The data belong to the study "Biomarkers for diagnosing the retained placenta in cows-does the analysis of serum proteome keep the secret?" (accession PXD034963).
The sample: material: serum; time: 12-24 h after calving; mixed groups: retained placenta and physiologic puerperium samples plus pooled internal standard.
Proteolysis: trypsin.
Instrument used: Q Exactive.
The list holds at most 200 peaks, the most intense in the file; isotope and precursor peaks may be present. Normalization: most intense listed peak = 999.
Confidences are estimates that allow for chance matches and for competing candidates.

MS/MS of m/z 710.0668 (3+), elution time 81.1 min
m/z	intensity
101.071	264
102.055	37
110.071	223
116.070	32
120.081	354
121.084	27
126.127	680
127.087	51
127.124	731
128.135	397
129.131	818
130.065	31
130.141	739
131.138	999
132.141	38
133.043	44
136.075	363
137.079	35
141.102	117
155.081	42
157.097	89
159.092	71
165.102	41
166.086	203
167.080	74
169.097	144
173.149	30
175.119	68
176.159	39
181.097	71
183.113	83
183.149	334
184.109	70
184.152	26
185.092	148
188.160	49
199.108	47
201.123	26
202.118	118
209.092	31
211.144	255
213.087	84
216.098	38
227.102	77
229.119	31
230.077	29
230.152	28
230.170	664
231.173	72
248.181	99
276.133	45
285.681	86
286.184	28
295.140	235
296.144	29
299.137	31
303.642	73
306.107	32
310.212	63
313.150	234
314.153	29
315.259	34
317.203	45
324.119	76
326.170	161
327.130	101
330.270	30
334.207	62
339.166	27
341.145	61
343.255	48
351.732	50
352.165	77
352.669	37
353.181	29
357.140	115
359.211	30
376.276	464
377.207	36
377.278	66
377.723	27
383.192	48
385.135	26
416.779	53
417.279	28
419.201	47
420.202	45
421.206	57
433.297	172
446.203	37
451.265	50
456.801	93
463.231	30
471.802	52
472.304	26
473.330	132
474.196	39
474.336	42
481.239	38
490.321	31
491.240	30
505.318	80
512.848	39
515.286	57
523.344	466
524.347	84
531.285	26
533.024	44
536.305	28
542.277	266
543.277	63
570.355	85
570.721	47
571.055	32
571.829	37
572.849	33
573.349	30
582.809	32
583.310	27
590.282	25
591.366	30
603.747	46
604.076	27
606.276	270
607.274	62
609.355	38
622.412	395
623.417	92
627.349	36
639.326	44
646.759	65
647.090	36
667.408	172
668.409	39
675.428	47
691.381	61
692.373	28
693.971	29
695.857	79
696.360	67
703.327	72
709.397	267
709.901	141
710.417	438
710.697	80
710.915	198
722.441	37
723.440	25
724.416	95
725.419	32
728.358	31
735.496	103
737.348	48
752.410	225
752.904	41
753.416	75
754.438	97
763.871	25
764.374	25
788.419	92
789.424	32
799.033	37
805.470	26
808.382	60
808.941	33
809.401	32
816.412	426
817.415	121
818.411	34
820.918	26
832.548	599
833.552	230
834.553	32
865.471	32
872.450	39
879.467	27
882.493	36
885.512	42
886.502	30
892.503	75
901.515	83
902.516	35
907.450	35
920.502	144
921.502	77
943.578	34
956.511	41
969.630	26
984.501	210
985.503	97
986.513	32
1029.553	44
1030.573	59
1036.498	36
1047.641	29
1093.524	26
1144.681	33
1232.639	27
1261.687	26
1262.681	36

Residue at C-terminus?
The residue is lysine (K).

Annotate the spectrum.
y1 +K[+229.1629] at 376.276, y2 +F at 523.344, y3 +V at 622.412, y4 +I at 735.496, y5 +P at 832.548, y5++ at 416.779, y7 +SQ at 1047.641, y8++ +P at 572.849, b1 +[+229.1629]-M[+15.9949] at 377.207, b3 +ND at 606.276, b4 +P at 703.327, b5 +L at 816.412, b7 +PA at 984.501, y6-NH3 at 943.578, b3-CH4SO at 542.277, b4-CH4SO at 639.326, b5-CH4SO at 752.410, b7-CH4SO at 920.502, b10-CH4SO at 1232.639, a5 at 788.419, a7 at 956.511, internal PSQ-H2O at 295.140, internal PIV at 310.212, internal PSQ at 313.150, internal DPL at 326.170, internal NDP at 327.130, internal PAPS at 353.181, internal PAPSQ at 481.239, Q immonium at 101.071, F immonium at 120.081, cleaved tag at 230.170, tag reporter at 126.127, tag reporter at 127.124, tag reporter at 128.135, tag reporter at 129.131, tag reporter at 130.141, tag reporter at 131.138, F immonium 13C at 121.084, tag reporter 13C at 132.141, cleaved tag 13C at 231.173, internal PSQ-H2O 13C at 296.144, internal PSQ 13C at 314.153, y1 13C at 377.278, y5++ 13C at 417.279, y2 13C at 524.347, b3-CH4SO 13C at 543.277, y8++ 13C at 573.349, b3 13C at 607.274, y3 13C at 623.417, b5-CH4SO 13C at 753.416, a5 13C at 789.424, b5 13C at 817.415, y5 13C at 833.552, y5 13C2 at 834.553, b7-CH4SO 13C at 921.502, b7 13C at 985.503, b7 13C2 at 986.513

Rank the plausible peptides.
[+229.1629]-M[+15.9949]NDPLPAPSQPIVFK[+229.1629] - confident, 99%

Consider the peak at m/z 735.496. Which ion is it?
m/z: 735.496 | Ion: y4 | Description: the last 4 residues (IVFK), charge 1+

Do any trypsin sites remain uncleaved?
Zero missed sites.

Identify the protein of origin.
Protein HP-25 homolog 2 (Q2KIU3), residues 93 to 107 (shared; other genes: 2).

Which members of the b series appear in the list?
b1, b3, b4, b5 and b7.